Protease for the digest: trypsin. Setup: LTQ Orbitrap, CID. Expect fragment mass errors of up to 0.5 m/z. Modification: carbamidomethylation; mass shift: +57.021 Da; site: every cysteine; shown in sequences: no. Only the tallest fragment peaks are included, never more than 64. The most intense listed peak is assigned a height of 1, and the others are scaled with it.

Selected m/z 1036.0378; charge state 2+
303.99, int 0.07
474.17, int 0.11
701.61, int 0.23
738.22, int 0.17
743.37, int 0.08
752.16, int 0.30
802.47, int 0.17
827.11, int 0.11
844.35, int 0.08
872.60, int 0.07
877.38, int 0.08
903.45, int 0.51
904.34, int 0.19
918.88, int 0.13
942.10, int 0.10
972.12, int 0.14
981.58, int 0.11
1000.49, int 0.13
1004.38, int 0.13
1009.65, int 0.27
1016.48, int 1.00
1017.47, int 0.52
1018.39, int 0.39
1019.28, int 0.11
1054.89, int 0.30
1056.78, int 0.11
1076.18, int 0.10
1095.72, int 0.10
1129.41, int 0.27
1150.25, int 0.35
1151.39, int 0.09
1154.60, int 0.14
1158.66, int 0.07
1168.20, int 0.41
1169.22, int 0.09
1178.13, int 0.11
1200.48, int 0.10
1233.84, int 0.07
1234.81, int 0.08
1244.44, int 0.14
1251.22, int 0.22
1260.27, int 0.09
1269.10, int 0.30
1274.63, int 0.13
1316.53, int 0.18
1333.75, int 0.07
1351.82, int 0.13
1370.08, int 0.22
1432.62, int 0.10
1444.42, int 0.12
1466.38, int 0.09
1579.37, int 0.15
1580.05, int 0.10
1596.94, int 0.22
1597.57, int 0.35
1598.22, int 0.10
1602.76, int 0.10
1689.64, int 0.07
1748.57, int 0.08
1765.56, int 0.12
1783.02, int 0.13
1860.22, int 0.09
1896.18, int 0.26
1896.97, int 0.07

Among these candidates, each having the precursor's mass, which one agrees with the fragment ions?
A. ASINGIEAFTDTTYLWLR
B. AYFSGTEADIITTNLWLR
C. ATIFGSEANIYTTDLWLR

B, which is AYFSGTEADIITTNLWLR. Matches among the b and y ions: 7 for A, 18 for B and 8 for C.

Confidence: confident
Fragment matches:
1016.48	y8
1017.47	y8 isotope
903.45	y7
1168.20	b11
1150.25	b11-H2O
1597.57	b15
1129.41	y9
904.34	y7 isotope
802.47	y6
738.22	b7-H2O
1244.44	y10
918.88	y16 2+
1000.49	y17 2+
1765.56	b16-H2O
1444.42	y12
474.17	y3
827.11	b8
942.10	b9
1602.76	y14
1466.38	b14-H2O
1169.22	b11 isotope
1151.39	b11-H2O isotope
1689.64	y15